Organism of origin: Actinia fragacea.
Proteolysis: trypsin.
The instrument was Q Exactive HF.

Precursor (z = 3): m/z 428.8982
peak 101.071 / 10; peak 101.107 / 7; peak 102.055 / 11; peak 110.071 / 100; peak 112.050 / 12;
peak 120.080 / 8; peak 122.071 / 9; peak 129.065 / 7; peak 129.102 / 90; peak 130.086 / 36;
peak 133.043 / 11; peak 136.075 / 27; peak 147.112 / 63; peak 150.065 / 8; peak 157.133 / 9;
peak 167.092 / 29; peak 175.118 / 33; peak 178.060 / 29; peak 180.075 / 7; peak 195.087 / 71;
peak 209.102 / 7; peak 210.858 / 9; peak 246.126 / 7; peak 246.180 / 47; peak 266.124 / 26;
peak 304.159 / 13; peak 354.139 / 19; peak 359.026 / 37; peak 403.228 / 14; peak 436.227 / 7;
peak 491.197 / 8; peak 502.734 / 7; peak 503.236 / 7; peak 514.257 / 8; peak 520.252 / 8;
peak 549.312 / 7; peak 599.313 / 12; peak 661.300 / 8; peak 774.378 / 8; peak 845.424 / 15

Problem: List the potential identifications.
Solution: GHALGLHHTDVK
Conf.: very high, 99%

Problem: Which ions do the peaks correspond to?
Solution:
  110.071 imm(H)
  129.102 y1-H2O
  195.087 b2
  147.112 y1
  246.180 y2
  130.086 y1-NH3
  167.092 a2
  266.124 b3
  354.139 int. HTD
  599.313 y5
  520.252 b10^2+
  491.197 int. HHTD
  549.312 b6
  436.227 b5
  209.102 int. HA
  101.107 imm(K)

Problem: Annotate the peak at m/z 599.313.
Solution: m/z 599.313 = y5; the last 5 residues (HTDVK), charge 1+.

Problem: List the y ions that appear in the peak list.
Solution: y1, y2 and y5.